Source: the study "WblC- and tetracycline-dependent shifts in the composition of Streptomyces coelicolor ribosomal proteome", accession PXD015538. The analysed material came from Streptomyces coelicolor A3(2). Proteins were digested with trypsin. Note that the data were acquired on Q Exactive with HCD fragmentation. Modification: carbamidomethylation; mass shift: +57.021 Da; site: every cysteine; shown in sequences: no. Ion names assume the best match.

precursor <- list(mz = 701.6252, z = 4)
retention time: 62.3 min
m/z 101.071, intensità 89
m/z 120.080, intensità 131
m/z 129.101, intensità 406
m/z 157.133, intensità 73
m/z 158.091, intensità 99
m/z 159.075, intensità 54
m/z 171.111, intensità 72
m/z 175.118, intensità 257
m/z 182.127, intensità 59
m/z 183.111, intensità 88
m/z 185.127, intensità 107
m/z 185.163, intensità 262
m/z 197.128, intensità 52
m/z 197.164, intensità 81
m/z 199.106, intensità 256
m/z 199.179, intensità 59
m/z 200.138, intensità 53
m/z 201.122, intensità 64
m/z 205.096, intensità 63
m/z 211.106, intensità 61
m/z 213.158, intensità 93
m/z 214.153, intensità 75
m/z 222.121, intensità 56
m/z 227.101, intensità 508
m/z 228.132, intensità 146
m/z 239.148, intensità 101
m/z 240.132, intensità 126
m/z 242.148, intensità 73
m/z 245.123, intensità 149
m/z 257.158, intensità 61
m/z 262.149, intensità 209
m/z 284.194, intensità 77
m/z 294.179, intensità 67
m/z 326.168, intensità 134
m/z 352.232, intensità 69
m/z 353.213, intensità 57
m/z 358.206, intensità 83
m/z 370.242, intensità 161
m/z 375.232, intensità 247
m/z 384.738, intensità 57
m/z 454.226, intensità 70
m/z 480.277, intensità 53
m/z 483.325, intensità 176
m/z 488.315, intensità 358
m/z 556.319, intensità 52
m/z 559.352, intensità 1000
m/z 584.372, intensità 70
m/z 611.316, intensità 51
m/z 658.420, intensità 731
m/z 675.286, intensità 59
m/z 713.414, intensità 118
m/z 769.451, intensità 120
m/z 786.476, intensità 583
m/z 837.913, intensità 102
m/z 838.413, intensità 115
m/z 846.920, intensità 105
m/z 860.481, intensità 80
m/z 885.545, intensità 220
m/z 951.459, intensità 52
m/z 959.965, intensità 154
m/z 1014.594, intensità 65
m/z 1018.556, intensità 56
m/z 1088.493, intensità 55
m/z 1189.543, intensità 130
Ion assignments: 175.118: y1+, 262.149: y2+, 375.232: y3+, 488.315: y4+, 559.352: y5+, 658.420: y6+, 786.476: y7+, 885.545: y8+, 1014.594: y9+, 556.319: y10++, 257.158: b2+, 370.242: b3+, 483.325: b4+, 584.372: b5+, 713.414: b6+, 860.481: b7+, 1018.556: b9+, 846.920: b16++, 959.965: b18++, 158.091: y1-NH3+, 245.123: y2-NH3+, 358.206: y3-NH3+, 769.451: y7-NH3+, 384.738: y7-H2O++, 239.148: b2-H2O+, 240.132: b2-NH3+, 120.080: b2-H2O++, 352.232: b3-H2O+, 353.213: b3-NH3+, 837.913: b16-H2O++, 838.413: b16-NH3++, 951.459: b18-NH3++, 157.133: internal AL-CO, 159.075: internal GT, 171.111: internal VA, 183.111: internal LS-H2O, 185.127: internal AL, 199.106: internal PE-CO, 200.138: internal VQ-CO, 201.122: internal LS, 205.096: internal FG, 214.153: internal QI-CO, 227.101: internal PE, 228.132: internal VQ, 242.148: internal QI, 284.194: internal VAL, 326.168: internal PEV, 454.226: internal PEVQ, 101.071: imm(Q)
Match: KQIITEFGTKEGDTGSPEVQVALLSR, probability 99%
Modifications: none; Chemical formula: C122H203N33O42; Monoisotopic mass: 2802.4763 Da; Precursor error: -1.7 ppm; Explained intensity: 84%; Protein match: Small ribosomal subunit protein uS15 (rpsO, O86655); Protein positions: 9-34; Organism: Streptomyces coelicolor